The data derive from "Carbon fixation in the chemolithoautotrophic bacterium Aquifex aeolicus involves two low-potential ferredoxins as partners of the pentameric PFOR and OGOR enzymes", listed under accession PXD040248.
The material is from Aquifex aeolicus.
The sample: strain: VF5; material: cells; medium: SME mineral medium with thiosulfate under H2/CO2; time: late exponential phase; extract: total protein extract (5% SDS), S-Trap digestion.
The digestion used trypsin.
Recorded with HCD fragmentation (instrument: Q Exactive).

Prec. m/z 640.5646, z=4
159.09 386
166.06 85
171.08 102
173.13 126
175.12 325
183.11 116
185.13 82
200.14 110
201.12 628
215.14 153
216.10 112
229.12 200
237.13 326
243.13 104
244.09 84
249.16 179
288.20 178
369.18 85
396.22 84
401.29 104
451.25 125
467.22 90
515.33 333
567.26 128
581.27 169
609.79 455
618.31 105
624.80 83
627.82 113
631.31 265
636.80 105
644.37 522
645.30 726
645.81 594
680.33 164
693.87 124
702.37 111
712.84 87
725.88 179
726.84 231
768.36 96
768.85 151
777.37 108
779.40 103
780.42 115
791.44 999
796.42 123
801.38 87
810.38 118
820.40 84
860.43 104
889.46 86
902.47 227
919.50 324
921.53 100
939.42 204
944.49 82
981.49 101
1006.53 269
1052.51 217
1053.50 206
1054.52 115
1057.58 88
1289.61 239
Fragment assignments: 791.44 -> y(6), 645.30 -> b(12)++, 201.12 -> int. LD-CO, 644.37 -> y(5), 609.79 -> b(11)++, 159.09 -> imm W, 515.33 -> y(4), 237.13 -> b(2), 175.12 -> y(1), 919.50 -> y(7), 1006.53 -> y(8), 1289.61 -> b(12), 726.84 -> b(13)++, 902.47 -> y(7)-NH3, 229.12 -> int. LD, 288.20 -> y(2), 581.27 -> b(10)++, 215.14 -> int. TL, 768.85 -> b(14)-NH3++, 451.25 -> y(7)-H2O++, 1054.52 -> y(18)++, 216.10 -> int. NT, 777.37 -> b(14)++, 636.80 -> b(12)-NH3++, 401.29 -> y(3), 768.36 -> b(14)-H2O++, 467.22 -> b(8)++, 244.09 -> int. EN, 396.22 -> y(6)++
Peptide: VHNTGHWTLDGAYTSQFENLLR
Conf.: 0.99
Could also be: none
Formula: C114H167N33O35
Calculated monoisotopic mass: 2558.2302 Da
Intensity explained: 62%
Bond coverage: 15 of 21